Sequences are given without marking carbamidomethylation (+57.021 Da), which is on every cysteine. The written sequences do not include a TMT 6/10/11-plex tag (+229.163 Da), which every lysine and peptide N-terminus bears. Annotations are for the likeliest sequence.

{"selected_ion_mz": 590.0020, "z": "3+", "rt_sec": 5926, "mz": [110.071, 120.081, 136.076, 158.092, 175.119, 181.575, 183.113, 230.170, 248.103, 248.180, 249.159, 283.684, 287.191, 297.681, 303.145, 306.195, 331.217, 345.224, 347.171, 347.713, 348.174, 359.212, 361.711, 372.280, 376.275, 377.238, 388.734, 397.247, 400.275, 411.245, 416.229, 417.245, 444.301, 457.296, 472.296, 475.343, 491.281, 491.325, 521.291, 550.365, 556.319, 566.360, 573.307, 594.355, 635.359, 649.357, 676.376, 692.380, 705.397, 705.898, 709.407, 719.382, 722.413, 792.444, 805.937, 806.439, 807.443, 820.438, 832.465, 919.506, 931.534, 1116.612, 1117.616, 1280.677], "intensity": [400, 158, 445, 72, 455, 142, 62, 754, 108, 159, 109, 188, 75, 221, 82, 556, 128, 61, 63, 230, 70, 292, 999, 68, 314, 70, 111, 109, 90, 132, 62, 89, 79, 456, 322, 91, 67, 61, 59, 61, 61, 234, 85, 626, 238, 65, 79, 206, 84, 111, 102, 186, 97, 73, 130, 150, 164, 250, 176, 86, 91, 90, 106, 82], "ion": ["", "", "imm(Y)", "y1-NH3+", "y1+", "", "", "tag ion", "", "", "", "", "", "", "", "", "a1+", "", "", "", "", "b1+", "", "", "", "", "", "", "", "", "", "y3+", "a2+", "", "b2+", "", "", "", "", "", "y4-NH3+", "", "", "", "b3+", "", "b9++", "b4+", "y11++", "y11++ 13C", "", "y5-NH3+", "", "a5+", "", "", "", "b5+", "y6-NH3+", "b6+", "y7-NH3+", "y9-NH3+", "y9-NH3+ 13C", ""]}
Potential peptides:
#1 ELYGQVLYRLER - 99%
Mods: only the fixed ones | Elemental formula: C78[13C]4H131N20[15N]O22 | Error: -2.3 ppm | Intensity explained: 38% | Bonds covered: 8 of 11 | Protein match: Signal recognition particle subunit SRP72 (Srp72, F8VQC1) | Protein positions: 113-124 | Organism: Mus musculus | Measured neutral mass: 1766.984 Da

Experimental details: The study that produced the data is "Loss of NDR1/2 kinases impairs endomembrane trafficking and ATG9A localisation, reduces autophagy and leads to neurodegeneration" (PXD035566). Derived from Mus musculus. Experimental condition: strain: C57BL/6J background; material: hippocampus; time: postnatal day 20; extract: total proteome (phospho-enrichment flow-through), high-pH reversed-phase fraction; tmt mix: 5 control and 5 Ndr1/2 double knockout hippocampi; fraction: high-pH fraction 4. Protease for the digest: trypsin. Peptides were fragmented with HCD and the spectra were recorded on Orbitrap Eclipse.